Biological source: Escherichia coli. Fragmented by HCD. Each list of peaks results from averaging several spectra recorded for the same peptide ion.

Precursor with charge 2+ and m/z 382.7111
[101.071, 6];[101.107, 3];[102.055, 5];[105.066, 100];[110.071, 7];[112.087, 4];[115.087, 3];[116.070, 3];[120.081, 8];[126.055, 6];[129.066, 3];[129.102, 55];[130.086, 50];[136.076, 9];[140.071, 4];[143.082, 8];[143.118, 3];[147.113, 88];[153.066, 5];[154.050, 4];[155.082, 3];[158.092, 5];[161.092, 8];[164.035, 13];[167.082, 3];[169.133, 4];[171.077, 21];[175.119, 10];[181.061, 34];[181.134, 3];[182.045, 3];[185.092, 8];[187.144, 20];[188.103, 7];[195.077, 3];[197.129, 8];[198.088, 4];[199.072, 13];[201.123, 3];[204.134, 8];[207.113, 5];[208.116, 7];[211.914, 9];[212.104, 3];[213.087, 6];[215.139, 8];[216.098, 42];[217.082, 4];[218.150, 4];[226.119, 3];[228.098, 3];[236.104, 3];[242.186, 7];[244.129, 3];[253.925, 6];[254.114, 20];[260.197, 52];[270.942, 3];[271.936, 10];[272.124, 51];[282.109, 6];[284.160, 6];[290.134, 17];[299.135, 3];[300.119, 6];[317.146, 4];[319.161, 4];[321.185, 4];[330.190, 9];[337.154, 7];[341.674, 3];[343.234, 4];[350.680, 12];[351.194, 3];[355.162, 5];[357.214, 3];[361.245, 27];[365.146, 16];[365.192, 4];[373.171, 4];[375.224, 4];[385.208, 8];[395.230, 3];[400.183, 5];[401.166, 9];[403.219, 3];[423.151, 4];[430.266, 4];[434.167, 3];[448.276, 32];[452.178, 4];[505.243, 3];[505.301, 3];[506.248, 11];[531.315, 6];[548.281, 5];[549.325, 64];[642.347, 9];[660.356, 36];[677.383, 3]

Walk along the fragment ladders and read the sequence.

In neutral form, the 2+ precursor at m/z 382.7111 has a mass of 763.408 Da.

y series, read from the C-terminus, starting from water plus a proton (19.018):
y1 147.113: +128.095 = K
y2 260.197: +113.084 = L/I
y3 361.245: +101.048 = T
y4 448.276: +87.031 = S
y5 549.325: +101.049 = T
y6 677.383: +128.058 = Q
Step from the final y ion to the whole peptide (MH+): 87.03 = S

In the b series, reading runs from the N-terminus and begins at a proton (1.007):
b2 216.098: +215.091 = maybe N + T, or Q + S; order not shown
b3 317.146: +101.048 = T

So the match is SQTSTLK, and its mass works out to 763.408 Da. The masses do not tell L from I, so that choice is not read from the ladders.

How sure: almost certain
Explained peaks: 101.071 imm(Q); 101.107 imm(K); 129.102 y1-H2O; 130.086 y1-NH3; 147.113 y1; 188.103 a2; 198.088 b2-H2O; 199.072 b2-NH3; 216.098 b2; 242.186 y2-H2O; 260.197 y2; 272.124 int TST-H2O; 290.134 int TST; 299.135 b3-H2O; 300.119 b3-NH3; 317.146 b3; 330.190 y6-H2O++; 343.234 y3-H2O; 361.245 y3; 403.219 int TSTL; 430.266 y4-H2O; 448.276 y4; 531.315 y5-H2O; 549.325 y5; 660.356 y6-NH3; 677.383 y6